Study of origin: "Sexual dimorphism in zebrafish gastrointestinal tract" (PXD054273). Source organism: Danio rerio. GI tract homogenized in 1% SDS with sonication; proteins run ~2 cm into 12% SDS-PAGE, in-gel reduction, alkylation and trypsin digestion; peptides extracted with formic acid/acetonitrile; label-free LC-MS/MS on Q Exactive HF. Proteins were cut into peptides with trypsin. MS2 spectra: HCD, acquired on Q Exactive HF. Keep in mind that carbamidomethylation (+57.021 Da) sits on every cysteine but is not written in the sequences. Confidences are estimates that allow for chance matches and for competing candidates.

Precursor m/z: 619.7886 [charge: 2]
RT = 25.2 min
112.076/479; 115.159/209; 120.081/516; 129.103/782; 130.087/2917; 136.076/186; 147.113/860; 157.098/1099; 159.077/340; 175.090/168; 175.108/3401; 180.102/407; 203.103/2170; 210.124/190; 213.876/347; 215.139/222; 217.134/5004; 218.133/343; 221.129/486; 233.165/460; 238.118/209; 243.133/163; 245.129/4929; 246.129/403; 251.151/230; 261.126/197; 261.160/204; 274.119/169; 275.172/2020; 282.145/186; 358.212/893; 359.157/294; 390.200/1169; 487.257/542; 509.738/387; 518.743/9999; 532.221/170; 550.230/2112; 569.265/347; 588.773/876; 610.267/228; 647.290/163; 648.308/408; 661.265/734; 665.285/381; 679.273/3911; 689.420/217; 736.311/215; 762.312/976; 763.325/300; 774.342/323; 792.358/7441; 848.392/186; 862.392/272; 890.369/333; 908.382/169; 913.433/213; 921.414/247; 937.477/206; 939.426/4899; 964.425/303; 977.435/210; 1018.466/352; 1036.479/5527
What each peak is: 147.11 [y1]; 275.17 [y3]; 390.20 [y4]; 550.23 [y5]; 679.27 [y6]; 792.36 [y7]; 939.43 [y8]; 1036.48 [y9]; 518.74 [y9++]; 569.27 [y10++]; 203.10 [b2]; 129.10 [y1-H2O]; 130.09 [y1-NH3]; 661.27 [y6-H2O]; 774.34 [y7-H2O]; 921.41 [y8-H2O]; 1018.47 [y9-H2O]; 509.74 [y9-H2O++]; 282.15 [b3-H2O]; 175.11 [a2]; 215.14 [internal IE-CO]; 217.13 [internal PF-CO]; 233.17 [internal FI-CO]; 243.13 [internal IE]; 245.13 [internal PF]; 261.16 [internal FI]; 358.21 [internal PFI]; 487.26 [internal PFIE]; 647.29 [internal PFIEC]; 762.31 [internal PFIECN[+0.9840]]; 120.08 [imm. F]
Sequences that fit:
* TTPFIECN[+0.9840]GAK 99%
PTMs: deamidation on N8
Calculated monoisotopic mass: 1237.5649 Da
Precursor error: -1.8 ppm
Cleavages seen: 9 of 10
Organism: Danio rerio
Stretches of unproven order: G9-A10